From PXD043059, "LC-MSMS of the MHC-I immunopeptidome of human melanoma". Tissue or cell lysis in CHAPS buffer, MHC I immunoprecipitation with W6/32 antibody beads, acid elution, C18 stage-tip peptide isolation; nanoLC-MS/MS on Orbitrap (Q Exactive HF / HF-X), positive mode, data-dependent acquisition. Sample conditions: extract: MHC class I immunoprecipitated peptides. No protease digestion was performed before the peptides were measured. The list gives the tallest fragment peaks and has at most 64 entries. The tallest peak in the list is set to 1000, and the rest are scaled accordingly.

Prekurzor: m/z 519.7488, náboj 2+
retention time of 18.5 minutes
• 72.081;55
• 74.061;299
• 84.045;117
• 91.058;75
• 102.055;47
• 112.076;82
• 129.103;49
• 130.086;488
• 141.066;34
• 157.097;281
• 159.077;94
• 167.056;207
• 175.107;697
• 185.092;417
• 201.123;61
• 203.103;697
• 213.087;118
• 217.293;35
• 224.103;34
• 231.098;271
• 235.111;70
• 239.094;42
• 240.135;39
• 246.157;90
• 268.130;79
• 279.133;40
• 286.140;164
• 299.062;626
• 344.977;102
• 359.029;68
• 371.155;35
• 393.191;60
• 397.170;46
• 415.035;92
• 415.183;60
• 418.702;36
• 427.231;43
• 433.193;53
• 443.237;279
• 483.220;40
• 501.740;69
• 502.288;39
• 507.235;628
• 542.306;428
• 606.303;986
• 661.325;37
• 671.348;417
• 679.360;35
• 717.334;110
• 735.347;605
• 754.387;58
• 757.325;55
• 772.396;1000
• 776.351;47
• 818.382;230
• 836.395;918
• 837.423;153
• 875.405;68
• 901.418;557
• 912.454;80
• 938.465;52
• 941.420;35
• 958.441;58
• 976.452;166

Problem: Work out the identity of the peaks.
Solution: {"246.157": "y2 +AR", "393.191": "y3 +M[+15.9949]", "507.235": "y4 +N", "606.303": "y5 +V", "735.347": "y6 +E", "836.395": "y7 +T", "418.702": "y7^2+", "203.103": "b2 +TT", "433.193": "b4 +TE", "443.237": "y4-CH4SO", "542.306": "y5-CH4SO", "671.348": "y6-CH4SO", "717.334": "y6-H2O", "772.396": "y7-CH4SO", "818.382": "y7-H2O", "185.092": "b2-H2O", "286.140": "b3-H2O", "415.183": "b4-H2O", "74.061": "a1", "175.107": "a2", "213.087": "internal TE-H2O", "231.098": "internal TE", "72.081": "immonium V", "84.045": "immonium E-H2O", "102.055": "immonium E"}

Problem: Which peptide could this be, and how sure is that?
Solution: TTTEVNM[+15.9949]AR (confidence 0.99)